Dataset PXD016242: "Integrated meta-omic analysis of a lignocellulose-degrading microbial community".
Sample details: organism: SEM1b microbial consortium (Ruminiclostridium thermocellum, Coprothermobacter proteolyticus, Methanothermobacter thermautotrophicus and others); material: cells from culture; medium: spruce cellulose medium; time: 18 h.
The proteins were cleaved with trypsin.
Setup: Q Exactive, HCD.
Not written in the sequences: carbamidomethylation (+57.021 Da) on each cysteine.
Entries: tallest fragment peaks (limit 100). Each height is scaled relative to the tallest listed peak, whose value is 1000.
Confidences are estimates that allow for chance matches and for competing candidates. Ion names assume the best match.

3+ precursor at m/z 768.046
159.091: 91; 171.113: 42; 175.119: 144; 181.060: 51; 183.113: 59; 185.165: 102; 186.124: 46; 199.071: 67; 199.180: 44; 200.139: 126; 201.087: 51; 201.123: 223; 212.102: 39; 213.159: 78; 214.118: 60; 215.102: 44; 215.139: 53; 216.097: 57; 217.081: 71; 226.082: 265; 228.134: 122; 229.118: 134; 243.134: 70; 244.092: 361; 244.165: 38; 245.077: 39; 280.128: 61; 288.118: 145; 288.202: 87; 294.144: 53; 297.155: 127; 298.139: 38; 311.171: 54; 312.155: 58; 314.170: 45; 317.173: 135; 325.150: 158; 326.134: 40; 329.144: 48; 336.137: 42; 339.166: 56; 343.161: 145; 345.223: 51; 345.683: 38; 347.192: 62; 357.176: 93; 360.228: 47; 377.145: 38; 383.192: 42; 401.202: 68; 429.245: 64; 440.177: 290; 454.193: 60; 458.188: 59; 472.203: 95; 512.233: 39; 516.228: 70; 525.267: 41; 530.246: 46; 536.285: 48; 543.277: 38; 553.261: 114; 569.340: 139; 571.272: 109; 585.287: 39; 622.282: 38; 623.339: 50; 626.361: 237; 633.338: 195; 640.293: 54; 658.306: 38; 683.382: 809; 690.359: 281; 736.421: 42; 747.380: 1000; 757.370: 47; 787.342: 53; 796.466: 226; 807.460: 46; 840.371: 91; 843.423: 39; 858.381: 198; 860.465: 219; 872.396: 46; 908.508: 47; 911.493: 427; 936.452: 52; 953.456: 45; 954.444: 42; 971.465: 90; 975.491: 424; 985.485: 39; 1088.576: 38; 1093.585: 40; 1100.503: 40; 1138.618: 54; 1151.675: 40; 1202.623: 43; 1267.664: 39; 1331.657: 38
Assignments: 175.119 y1 +R, 288.202 y2 +I, 536.285 y4 +TM[Oxidation], 633.338 y5 +P, 317.173 y5(2+), 690.359 y6 +G, 345.683 y6(2+), 747.380 y7 +G, 860.465 y8 +I, 975.491 y9 +D, 1088.576 y10 +I, 1202.623 y11 +N, 1331.657 y12 +E, 244.092 b2 +EN, 343.161 b3 +V, 458.188 b4 +D, 571.272 b5 +L, 658.306 b6 +S, 787.342 b7 +E, 858.381 b8 +A, 971.465 b9 +I, 1100.503 b10 +E, 569.340 y5-CH4SO, 626.361 y6-CH4SO, 683.382 y7-CH4SO, 796.466 y8-CH4SO, 911.493 y9-CH4SO, 1138.618 y11-CH4SO, 1267.664 y12-CH4SO, 226.082 b2-H2O, 325.150 b3-H2O, 326.134 b3-NH3, 440.177 b4-H2O, 553.261 b5-H2O, 640.293 b6-H2O, 840.371 b8-H2O, 953.456 b9-H2O, 954.444 b9-NH3, 216.097 a2, 543.277 a5, 171.113 int(IG), 183.113 int(LS-H2O), 186.124 int(NV-CO), 199.071 int(SE-H2O), 200.139 int(NI-CO), 201.087 int(EA), 201.123 int(LS), 212.102 int(GGP), 214.118 int(NV), 215.102 int(VD), 215.139 int(IE-CO), 217.081 int(SE), 228.134 int(NI), 229.118 int(DL), 243.134 int(IE), 288.118 int(SEA), 314.170 int(EAI), 329.144 int(NVD), 339.166 int(IEN-H2O), 357.176 int(IEN), 401.202 int(LSEA), 472.203 int(ENID)
Putative peptide: ENVDLSEAIENIDIGGPTM[Oxidation]IR
Confidence: 0.99
Modified residues: oxidation on M19; Molecular formula: C96H160N26O37S; Taxon: Acetivibrio thermocellus; Measured neutral mass: 2301.116 Da